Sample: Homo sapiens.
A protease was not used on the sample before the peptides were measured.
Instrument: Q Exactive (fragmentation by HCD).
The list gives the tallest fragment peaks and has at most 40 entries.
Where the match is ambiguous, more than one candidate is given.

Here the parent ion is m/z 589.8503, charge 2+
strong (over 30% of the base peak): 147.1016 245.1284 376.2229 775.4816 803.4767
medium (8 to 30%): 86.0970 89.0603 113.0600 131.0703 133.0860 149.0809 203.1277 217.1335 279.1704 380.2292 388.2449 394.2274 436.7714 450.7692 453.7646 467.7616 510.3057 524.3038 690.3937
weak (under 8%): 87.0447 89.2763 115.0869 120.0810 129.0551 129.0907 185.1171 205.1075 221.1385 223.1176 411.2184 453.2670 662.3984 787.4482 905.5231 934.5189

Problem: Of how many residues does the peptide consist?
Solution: 9 residues in total.

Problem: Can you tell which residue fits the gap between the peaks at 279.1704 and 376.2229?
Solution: gap=97.0525; residue=proline (P); residue mass=97.0528

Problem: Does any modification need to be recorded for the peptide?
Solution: Negative.

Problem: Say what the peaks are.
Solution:
279.1704,y2
376.2229,y3
690.3937,b5
803.4767,b6
450.7692,b7^2
524.3038,b8^2
662.3984,a5
775.4816,a6
86.0970,imm. L/I
120.0810,imm. F

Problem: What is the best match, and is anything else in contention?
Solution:
* REKYLLPFL [fairly confident, 90%]
* ARYVSLIPFL [doubtful, 10%]
More than one peptide fits the precursor and some of the fragments.

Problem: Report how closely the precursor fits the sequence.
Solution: Against the calculated m/z of 589.8502, the error is +0.1 ppm.